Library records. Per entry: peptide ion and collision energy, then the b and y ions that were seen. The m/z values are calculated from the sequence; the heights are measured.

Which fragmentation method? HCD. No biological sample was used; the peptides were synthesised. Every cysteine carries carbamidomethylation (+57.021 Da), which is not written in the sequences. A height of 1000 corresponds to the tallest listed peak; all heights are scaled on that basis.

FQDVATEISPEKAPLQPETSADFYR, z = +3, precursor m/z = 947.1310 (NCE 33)
[175.119, 102] (y1+); [276.134, 381] (b2+); [338.182, 34] (y2+); [391.161, 623] (b3+); [485.251, 317] (y3+); [490.230, 90] (b4+)
[543.249, 83] (y9++); [561.267, 44] (b5+); [600.278, 64] (y4+); [662.314, 20] (b6+); [671.315, 54] (y5+); [712.346, 38] (y12++)
[747.865, 25] (y13++); [757.380, 16] (b14++); [758.347, 91] (y6+); [791.357, 26] (b7+); [811.912, 49] (y14++); [859.394, 210] (y7+)
[904.441, 28] (b8+); [924.960, 126] (y16++); [968.476, 65] (y17++); [988.437, 80] (y8+); [1025.018, 22] (y18++); [1085.490, 1000] (y9+)
[1088.526, 22] (b10+); [1089.539, 34] (y19++); [1140.063, 76] (y20++); [1175.582, 74] (y21++); [1213.548, 105] (y10+); [1282.629, 59] (y23++)
[1326.632, 39] (y11+); [1416.701, 58] (b13+); [1423.685, 623] (y12+); [1494.722, 185] (y13+); [1622.817, 31] (y14+); [1626.837, 20] (b15+)
[1848.913, 42] (y16+)

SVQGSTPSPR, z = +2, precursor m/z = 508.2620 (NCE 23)
[175.119, 94] (y1+); [187.108, 347] (b2+); [315.166, 249] (b3+); [415.212, 1000] (y8++); [456.257, 444] (y4+); [459.220, 68] (b5+)
[557.304, 147] (y5+); [644.336, 156] (y6+); [701.358, 610] (y7+); [829.416, 339] (y8+)

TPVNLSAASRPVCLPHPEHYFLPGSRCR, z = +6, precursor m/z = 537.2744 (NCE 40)
[175.119, 214] (y1+); [199.108, 355] (b2+); [244.791, 22] (y6+++); [246.129, 54] (y3++); [289.645, 15] (y4++); [298.176, 91] (b3+)
[318.156, 55] (y5++); [335.150, 48] (y2+); [366.682, 763] (y6++); [412.219, 181] (b4+); [423.224, 317] (y7++); [431.549, 204] (y10+++)
[474.563, 17] (y11+++); [496.758, 416] (y8++); [506.914, 191] (y12+++); [525.303, 75] (b5+); [552.600, 33] (y13+++); [578.283, 399] (y4+)
[578.290, 399] (y9++); [584.951, 31] (y14+++); [597.336, 34] (b12++); [635.304, 106] (y5+); [646.819, 440] (y10++); [677.351, 41] (b13++)
[683.372, 44] (b7+); [711.341, 122] (y11++); [732.357, 226] (y6+); [741.363, 38] (y18+++); [759.867, 1000] (y12++); [828.397, 149] (y13++)
[845.441, 37] (y7+); [846.086, 28] (y21+++); [869.766, 25] (y22+++); [876.923, 136] (y14++); [898.776, 55] (y23+++); [992.509, 37] (y8+)
[1013.480, 34] (y16++); [1155.573, 33] (y9+)

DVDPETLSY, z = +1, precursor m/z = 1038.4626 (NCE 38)
[182.081, 394] (y1+); [215.103, 1000] (b2+); [269.113, 877] (y2+); [330.130, 940] (b3+); [427.182, 254] (b4+); [657.273, 182] (b6+)
[709.340, 95] (y6+); [770.357, 93] (b7+)

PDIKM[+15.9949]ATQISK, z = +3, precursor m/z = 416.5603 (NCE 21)
[147.113, 148] (y1+); [213.087, 212] (b2+); [234.145, 163] (y2+); [238.147, 12] (y4++); [288.671, 33] (y5++); [301.154, 54] (b5++)
[326.171, 64] (b3+); [336.673, 105] (b6++); [347.229, 99] (y3+); [387.197, 77] (b7++); [397.707, 80] (y7++); [451.226, 140] (b8++)
[454.266, 104] (b4+); [461.755, 157] (y8++); [475.287, 158] (y4+); [507.768, 74] (b9++); [518.297, 521] (y9++); [551.284, 102] (b10++)
[575.810, 1000] (y10++); [647.372, 186] (y6+); [672.339, 18] (b6+); [794.408, 96] (y7+); [901.445, 32] (b8+)

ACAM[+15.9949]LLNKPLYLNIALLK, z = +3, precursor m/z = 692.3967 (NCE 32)
[147.113, 339] (y1+); [187.144, 5] (y3++); [232.075, 1000] (b2+); [260.197, 364] (y2+); [303.112, 462] (b3+); [373.281, 209] (y3+)
[444.318, 254] (y4+); [450.148, 280] (b4+); [459.730, 32] (b8++); [474.300, 18] (y8++); [557.402, 127] (y5+); [563.232, 199] (b5+)
[564.799, 22] (b10++); [579.368, 199] (y10++); [643.416, 167] (y11++); [646.331, 43] (b11++); [671.445, 400] (y6+); [676.316, 149] (b6+)
[700.437, 104] (y12++); [702.873, 18] (b12++); [756.979, 184] (y13++); [759.894, 46] (b13++); [784.529, 313] (y7+); [790.359, 63] (b7+)
[813.521, 229] (y14++); [816.436, 41] (b14++); [887.039, 210] (y15++); [918.454, 47] (b8+); [922.558, 439] (y16++); [947.592, 339] (y8+)
[1002.573, 32] (y17++); [1015.506, 24] (b9+); [1060.677, 131] (y9+); [1128.590, 39] (b10+); [1157.729, 920] (y10+); [1285.824, 50] (y11+)
[1291.654, 14] (b11+); [1399.867, 76] (y12+); [1512.951, 13] (y13+)

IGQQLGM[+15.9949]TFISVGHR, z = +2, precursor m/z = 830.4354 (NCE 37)
[171.113, 322] (b2+); [175.119, 768] (y1+); [299.171, 933] (b3+); [369.199, 620] (y3+); [427.230, 468] (b4+); [555.300, 1000] (y5+)
[668.384, 561] (y6+); [815.452, 460] (y7+); [916.500, 684] (y8+); [1120.557, 634] (y10+)

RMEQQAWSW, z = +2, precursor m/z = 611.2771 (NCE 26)
[205.097, 608] (y1+); [292.129, 883] (y2+); [337.158, 63] (b5++); [372.677, 62] (b6++); [417.191, 44] (b3+); [465.716, 75] (b7++)
[478.208, 102] (y3+); [509.232, 63] (b8++); [545.250, 70] (b4+); [549.246, 16] (y4+); [673.309, 180] (b5+); [744.346, 658] (b6+)
[930.425, 1000] (b7+); [1017.457, 552] (b8+)

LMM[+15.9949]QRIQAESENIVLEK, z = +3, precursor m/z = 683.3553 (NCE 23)
[147.113, 119] (y1+); [245.132, 260] (b2+); [276.155, 53] (y2+); [338.667, 44] (b5++); [389.239, 60] (y3+); [392.167, 51] (b3+)
[395.209, 36] (b6++); [459.238, 189] (b7++); [488.308, 46] (y4+); [494.757, 61] (b8++); [559.278, 146] (b9++); [667.316, 69] (b11++)
[715.435, 48] (y6+); [724.337, 48] (b12++); [789.411, 61] (b6+); [828.949, 232] (y14++); [902.467, 1000] (y15++); [931.509, 268] (y8+)
[967.987, 158] (y16++); [1060.552, 133] (y9+); [1131.589, 181] (y10+)

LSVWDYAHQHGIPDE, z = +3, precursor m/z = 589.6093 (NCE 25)
[148.060, 123] (y1+); [201.123, 234] (b2+); [263.087, 58] (y2+); [300.192, 17] (b3+); [360.140, 1000] (y3+); [473.224, 13] (y4+)
[486.271, 13] (b4+); [530.246, 15] (y5+); [583.765, 32] (y10++); [601.298, 7] (b5+); [619.291, 23] (b10++); [641.278, 83] (y11++)
[647.802, 310] (b11++); [667.305, 7] (y6+); [704.344, 263] (b12++); [734.318, 378] (y12++); [752.870, 11] (b13++); [783.852, 406] (y13++)
[795.363, 8] (y7+); [810.384, 80] (b14++); [827.368, 425] (y14++); [932.422, 20] (y8+); [1003.459, 14] (y9+); [1166.522, 11] (y10+)
[1281.549, 17] (y11+); [1294.596, 82] (b11+); [1467.629, 5] (y12+)

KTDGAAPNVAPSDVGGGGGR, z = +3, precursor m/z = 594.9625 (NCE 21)
[280.151, 12] (y7++); [346.183, 13] (y4+); [378.188, 83] (b8++); [403.205, 46] (y5+); [427.722, 700] (b9++); [429.707, 1000] (y10++)
[460.226, 228] (y6+); [463.241, 486] (b10++); [465.225, 162] (y11++); [511.767, 30] (b11++); [544.273, 65] (b6+); [555.283, 15] (b12++)
[559.295, 58] (y7+); [612.796, 61] (b13++); [620.307, 30] (y14++); [662.331, 60] (b14++); [674.322, 57] (y8+); [690.841, 17] (b15++)
[691.345, 15] (y16++); [755.368, 258] (b8+); [761.354, 45] (y9+); [854.437, 192] (b9+); [858.406, 999] (y10+); [925.474, 370] (b10+)
[929.444, 72] (y11+); [1224.585, 15] (b13+)